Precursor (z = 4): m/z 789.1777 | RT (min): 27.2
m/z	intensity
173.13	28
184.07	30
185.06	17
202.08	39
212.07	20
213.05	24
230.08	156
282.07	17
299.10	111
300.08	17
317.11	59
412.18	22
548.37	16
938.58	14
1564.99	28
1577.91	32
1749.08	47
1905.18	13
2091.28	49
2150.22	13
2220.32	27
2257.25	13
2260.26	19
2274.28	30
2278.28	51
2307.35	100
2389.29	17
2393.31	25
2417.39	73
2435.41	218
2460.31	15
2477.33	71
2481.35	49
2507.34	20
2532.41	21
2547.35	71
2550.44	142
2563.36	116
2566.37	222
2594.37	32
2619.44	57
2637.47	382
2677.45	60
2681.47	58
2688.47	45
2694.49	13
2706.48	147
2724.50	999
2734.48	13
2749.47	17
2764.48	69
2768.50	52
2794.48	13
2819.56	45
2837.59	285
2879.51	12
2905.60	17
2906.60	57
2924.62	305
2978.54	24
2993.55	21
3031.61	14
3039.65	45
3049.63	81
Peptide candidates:
#1 NDSLSSDQSESVRPSPPK[TMTpro]PHRPK[TMTpro] 99%
Mods: a TMTpro tag on K18 and a TMTpro tag on K23
Mass error: -0.2 ppm
Intensity explained: 72%
Cleavages seen: 15 of 22
Precursor neutral mass: 3152.682 Da
Residues the ladder does not order: S11-V12, P14-S15, P16-K18, P19-R21, P22-K23
Assigned peaks:
ion	m/z
a2	202.08
b2-18	212.07
b2-17	213.05
b2	230.08
b3-18	299.10
b3-17	300.08
b3	317.11
b4-18	412.18
y2	548.37
y5	938.58
y8	1564.99
y10	1749.08
y11	1905.18
y13	2091.28
y14	2220.32
y15	2307.35
y16-18	2417.39
y16	2435.41
y17-18	2532.41
y17	2550.44
y18-18	2619.44
y18	2637.47
y19-18	2706.48
y19	2724.50
y20-18	2819.56
y20	2837.59
y21-18	2906.60
y21	2924.62
y22	3039.65

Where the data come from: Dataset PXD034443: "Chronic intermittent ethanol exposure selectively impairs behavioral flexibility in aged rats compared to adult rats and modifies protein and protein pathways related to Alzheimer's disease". Sample species: Rattus norvegicus. The digestion used trypsin. Data acquired on Q Exactive HF.